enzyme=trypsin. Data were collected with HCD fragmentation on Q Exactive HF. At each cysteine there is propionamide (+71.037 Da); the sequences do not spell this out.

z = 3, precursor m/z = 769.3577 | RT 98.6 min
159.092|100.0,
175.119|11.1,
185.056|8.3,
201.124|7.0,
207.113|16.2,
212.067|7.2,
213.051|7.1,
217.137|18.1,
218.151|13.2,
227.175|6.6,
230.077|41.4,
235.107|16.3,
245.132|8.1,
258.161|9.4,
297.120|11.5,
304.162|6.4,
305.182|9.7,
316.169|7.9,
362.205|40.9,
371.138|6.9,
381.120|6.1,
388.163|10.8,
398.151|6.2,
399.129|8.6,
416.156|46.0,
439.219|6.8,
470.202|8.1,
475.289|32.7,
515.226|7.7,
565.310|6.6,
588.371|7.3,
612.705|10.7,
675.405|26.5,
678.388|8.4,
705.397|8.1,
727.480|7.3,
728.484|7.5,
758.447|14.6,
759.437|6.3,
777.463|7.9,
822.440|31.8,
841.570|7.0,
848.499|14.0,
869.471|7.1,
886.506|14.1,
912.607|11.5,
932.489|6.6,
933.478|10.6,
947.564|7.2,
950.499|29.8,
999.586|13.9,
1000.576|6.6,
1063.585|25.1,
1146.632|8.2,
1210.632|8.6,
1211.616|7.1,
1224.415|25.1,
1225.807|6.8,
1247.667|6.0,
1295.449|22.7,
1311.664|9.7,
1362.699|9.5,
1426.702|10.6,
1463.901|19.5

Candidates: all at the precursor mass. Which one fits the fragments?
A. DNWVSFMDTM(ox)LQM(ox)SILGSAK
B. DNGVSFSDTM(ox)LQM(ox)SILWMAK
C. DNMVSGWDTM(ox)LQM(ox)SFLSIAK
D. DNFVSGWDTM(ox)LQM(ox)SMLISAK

The answer is A. Matches (b and y ions) = 15 for A, 2 for B, 2 for C and 3 for D.

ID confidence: strong, 90%
Not ruled out: DNWVSFM(ox)DTMLQM(ox)SILGSAK | very weak, 10%
Peaks accounted for (best match): 218.15 -> y2, 305.18 -> y3, 362.21 -> y4, 475.29 -> y5, 588.37 -> y6, 675.41 -> y7, 822.44 -> y8, 950.50 -> y9, 1063.59 -> y10, 1210.63 -> y11, 1311.66 -> y12, 1426.70 -> y13, 230.08 -> b2, 416.16 -> b3, 515.23 -> b4, 201.12 -> y2-NH3, 758.45 -> y8-CH4SO, 886.51 -> y9-CH4SO, 932.49 -> y9-H2O, 933.48 -> y9-NH3, 999.59 -> y10-CH4SO, 1247.67 -> y12-CH4SO, 1362.70 -> y13-CH4SO, 212.07 -> b2-H2O, 213.05 -> b2-NH3, 398.15 -> b3-H2O, 399.13 -> b3-NH3, 388.16 -> a3, 207.11 -> int SF-CO, 227.18 -> int IL, 235.11 -> int SF, 159.09 -> imm. W